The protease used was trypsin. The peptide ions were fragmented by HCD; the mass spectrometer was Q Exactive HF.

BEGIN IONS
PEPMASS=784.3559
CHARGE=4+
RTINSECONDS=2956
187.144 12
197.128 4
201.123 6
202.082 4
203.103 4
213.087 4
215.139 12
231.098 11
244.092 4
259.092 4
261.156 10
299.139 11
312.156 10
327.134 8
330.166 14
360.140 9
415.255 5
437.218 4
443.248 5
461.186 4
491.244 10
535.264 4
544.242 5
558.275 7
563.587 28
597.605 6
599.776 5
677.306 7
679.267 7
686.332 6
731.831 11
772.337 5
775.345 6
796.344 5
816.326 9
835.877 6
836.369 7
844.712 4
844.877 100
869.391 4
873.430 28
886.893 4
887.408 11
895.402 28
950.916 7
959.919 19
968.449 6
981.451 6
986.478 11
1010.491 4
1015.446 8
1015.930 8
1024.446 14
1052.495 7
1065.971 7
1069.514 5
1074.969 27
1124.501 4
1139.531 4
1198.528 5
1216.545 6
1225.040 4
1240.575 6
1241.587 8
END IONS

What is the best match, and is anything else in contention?
LTDLDQSNVTEETPEGEEHHPVADTENK
Certainty: firm

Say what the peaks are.
a2 187.144
b2-H2O 197.128
int. VT 201.123
int. SN 202.082
int. TE-CO 203.103
int. TE-H2O 213.087
b2 215.139
int. TE 231.098
int. DQ 244.092
int. EE 259.092
y2 261.156
b3-H2O 312.156
b3 330.166
int. TEE 360.140
a4 415.255
y8 2+ 437.218
b4 443.248
int. TEET 461.186
y4 491.244
b5 558.275
y15 3+ 563.587
y6 677.306
int. PEGEEH 679.267
b6 686.332
y13 2+ 731.831
y14 2+ 796.344
y15-H2O 2+ 835.877
y15-NH3 2+ 836.369
y15 2+ 844.877
b8-H2O 869.391
y8 873.430
y16-NH3 2+ 886.893
b8 887.408
y16 2+ 895.402
y17-H2O 2+ 950.916
y17 2+ 959.919
b9 986.478
y9 1010.491
y18-H2O 2+ 1015.446
y18-NH3 2+ 1015.930
y18 2+ 1024.446
y19-H2O 2+ 1065.971
b10-H2O 1069.514
y19 2+ 1074.969
y20 2+ 1124.501
y22 2+ 1225.040

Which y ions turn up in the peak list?
y2, y4, y6, y8, y9, y13, y14, y15, y16, y17, y18, y19, y20 and y22.

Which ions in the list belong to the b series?
b2, b3, b4, b5, b6, b8 and b9.

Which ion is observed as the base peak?
The signal at m/z 844.877 is annotated y15 2+: the last 15 residues (PEGEEHHPVADTENK), charge 2+.